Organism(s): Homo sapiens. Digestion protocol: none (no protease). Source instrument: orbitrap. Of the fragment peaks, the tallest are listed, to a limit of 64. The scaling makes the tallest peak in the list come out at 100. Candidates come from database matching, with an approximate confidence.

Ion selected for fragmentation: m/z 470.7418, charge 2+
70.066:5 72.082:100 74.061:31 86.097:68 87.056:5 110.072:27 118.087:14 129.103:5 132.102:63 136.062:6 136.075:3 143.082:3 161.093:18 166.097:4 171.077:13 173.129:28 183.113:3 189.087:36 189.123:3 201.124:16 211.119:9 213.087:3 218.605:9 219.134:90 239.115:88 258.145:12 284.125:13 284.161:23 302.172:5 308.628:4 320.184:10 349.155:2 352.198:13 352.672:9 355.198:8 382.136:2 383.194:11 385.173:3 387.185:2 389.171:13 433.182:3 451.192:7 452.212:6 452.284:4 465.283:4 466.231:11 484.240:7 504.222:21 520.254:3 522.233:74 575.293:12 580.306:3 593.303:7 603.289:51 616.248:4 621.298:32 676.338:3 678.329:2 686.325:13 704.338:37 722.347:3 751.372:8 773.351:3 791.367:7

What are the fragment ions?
{"132.102": "y1 +L", "219.134": "y2 +S", "320.184": "y3 +T", "239.115": "b2 +HT", "451.192": "b4 +PD", "522.233": "b5 +A", "621.298": "b6 +V", "722.347": "b7 +T", "201.124": "y2-H2O", "302.172": "y3-H2O", "433.182": "b4-H2O", "504.222": "b5-H2O", "603.289": "b6-H2O", "704.338": "b7-H2O", "352.672": "b7-H2O(2+)", "791.367": "b8-H2O", "211.119": "a2", "593.303": "a6", "161.093": "int TS-CO", "171.077": "int TS-H2O", "189.087": "int TS", "213.087": "int PD", "284.125": "int PDA", "383.194": "int PDAV", "385.173": "int TPDA", "484.240": "int PDAVT", "70.066": "imm(P)", "72.082": "imm(V)", "74.061": "imm(T)", "86.097": "imm(L/I)", "110.072": "imm(H)"}

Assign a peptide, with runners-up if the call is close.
{"HTPDAVTSL": "99%"}